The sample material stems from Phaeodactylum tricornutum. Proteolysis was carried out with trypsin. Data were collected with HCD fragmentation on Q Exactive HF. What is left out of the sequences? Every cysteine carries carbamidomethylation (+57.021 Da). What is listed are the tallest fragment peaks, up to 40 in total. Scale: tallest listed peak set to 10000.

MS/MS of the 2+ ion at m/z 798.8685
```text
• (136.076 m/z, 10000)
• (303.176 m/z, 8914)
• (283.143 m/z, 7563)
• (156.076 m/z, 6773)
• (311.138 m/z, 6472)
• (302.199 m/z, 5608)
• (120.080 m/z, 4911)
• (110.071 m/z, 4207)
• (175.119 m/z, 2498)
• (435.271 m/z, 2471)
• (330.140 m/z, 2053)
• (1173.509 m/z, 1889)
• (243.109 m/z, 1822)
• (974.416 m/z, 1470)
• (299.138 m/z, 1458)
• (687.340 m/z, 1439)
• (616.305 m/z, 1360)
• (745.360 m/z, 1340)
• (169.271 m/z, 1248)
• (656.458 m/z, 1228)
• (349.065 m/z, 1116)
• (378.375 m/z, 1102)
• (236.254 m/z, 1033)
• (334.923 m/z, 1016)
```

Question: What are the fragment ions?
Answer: 120.080 immonium F | 136.076 immonium Y | 175.119 y1 | 243.109 internal-QN | 283.143 a2 | 303.176 y2 | 311.138 b2 | 616.305 y5 | 974.416 y8 | 1173.509 y10

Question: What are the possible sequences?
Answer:
1) FYLAQNDETPDQR [confident, 99%]